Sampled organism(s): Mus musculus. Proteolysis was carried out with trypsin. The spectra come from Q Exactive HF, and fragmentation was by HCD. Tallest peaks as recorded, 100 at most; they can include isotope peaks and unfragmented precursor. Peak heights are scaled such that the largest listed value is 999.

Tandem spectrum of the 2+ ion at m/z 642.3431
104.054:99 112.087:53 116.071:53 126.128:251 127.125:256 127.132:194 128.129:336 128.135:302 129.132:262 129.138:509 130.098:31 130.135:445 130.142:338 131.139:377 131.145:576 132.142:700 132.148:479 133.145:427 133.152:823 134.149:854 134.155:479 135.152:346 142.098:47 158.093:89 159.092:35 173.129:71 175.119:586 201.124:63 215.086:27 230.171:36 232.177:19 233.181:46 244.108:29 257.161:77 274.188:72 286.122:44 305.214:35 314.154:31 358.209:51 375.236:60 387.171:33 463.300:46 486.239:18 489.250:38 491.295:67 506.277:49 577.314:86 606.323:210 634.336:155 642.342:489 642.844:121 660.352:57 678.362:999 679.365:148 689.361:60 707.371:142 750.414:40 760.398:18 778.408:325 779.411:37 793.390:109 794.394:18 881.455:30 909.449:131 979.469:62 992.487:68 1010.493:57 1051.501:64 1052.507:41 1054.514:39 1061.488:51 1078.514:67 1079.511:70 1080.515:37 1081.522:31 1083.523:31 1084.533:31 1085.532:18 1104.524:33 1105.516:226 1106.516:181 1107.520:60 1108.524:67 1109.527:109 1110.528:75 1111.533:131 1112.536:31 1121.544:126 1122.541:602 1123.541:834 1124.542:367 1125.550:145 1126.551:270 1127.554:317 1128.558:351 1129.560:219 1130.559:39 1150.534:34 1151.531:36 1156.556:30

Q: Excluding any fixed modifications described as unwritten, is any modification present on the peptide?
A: Yes, specifically a TMTpro tag on the N-terminus.

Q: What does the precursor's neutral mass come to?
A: That works out to 1282.672 Da: (m/z − 1.00728) × 2.

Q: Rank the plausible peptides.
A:
  [TMTpro]-WDTAMTVR, 0.99

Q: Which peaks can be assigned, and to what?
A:
- 104.054: imm M
- 112.087: imm R-NH3
- 126.128: reporter ion
- 127.125: reporter ion
- 127.132: reporter ion
- 128.129: reporter ion
- 128.135: reporter ion
- 129.132: reporter ion
- 129.138: reporter ion
- 130.135: reporter ion
- 130.142: reporter ion
- 131.139: reporter ion
- 131.145: reporter ion
- 132.142: reporter ion
- 132.148: reporter ion
- 133.145: reporter ion
- 133.152: reporter ion
- 134.149: reporter ion
- 134.155: reporter ion
- 135.152: reporter ion
- 158.093: y1-NH3
- 159.092: imm W
- 173.129: internal TV-CO
- 175.119: y1
- 201.124: internal TV
- 257.161: y2-NH3
- 274.188: y2
- 305.214: whole tag
- 358.209: y3-NH3
- 375.236: y3
- 463.300: a1
- 489.250: y4-NH3
- 491.295: b1
- 506.277: y4
- 577.314: y5
- 606.323: b2
- 642.342: prec(2+)
- 642.844: prec(2+)+i
- 660.352: y6-H2O
- 678.362: y6
- 679.365: y6+i
- 689.361: b3-H2O
- 707.371: b3
- 750.414: a4
- 760.398: b4-H2O
- 778.408: b4
- 779.411: b4+i
- 793.390: y7
- 794.394: y7+i
- 881.455: a5
- 909.449: b5
- 992.487: b6-H2O
- 1010.493: b6

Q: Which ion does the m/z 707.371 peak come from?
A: The peak at m/z 707.371 is the ion b3, which here means the first 3 residues (WDT), charge 1+.

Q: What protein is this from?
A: Titin (Ttn, A2ASS6), residues 15026 to 15033.

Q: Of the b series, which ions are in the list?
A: b1, b2, b3, b4, b5 and b6.